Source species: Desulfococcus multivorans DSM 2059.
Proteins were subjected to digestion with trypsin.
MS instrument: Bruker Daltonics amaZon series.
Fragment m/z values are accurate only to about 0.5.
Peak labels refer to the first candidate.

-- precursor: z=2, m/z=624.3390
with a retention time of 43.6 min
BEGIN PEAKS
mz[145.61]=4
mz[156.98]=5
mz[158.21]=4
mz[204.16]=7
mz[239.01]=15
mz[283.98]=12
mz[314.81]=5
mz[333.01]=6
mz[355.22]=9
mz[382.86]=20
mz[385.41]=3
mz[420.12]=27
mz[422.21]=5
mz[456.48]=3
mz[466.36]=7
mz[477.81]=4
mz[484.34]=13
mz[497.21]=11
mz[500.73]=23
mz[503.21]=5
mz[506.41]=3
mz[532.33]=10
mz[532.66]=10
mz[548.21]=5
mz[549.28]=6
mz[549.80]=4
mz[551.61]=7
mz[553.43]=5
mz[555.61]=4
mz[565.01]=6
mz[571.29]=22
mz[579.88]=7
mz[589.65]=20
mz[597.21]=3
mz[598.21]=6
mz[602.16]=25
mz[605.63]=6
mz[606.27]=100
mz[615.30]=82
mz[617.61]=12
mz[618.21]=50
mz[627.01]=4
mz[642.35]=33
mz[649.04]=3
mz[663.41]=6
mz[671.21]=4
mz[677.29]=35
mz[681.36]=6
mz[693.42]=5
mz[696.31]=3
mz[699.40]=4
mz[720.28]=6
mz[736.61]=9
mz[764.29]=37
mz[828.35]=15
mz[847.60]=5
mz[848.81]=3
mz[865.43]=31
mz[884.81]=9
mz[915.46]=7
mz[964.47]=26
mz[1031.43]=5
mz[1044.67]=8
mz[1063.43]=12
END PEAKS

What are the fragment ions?
204.16 y2, 333.01 y3, 355.22 a4, 382.86 y8^2, 420.12 y4, 466.36 b5-18, 484.34 b5, 532.33 y11^2, 549.28 y5, 553.43 b6-18, 571.29 b6, 606.27 y6, 615.30 precursor-18^2, 642.35 b7, 677.29 y7, 681.36 b8-18, 699.40 b8, 764.29 y8, 828.35 b9, 865.43 y9, 915.46 b10, 964.47 y10, 1063.43 y11

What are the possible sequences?
ALVVTSAGESEGK
Chance of being right: 0.99
Could also be: none in contention

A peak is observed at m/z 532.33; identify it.
The peak at m/z 532.33 is the ion y11^2, which here means the last 11 residues (VVTSAGESEGK), charge 2+.

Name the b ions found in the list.
b5, b6, b7, b8, b9 and b10.

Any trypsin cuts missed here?
None present.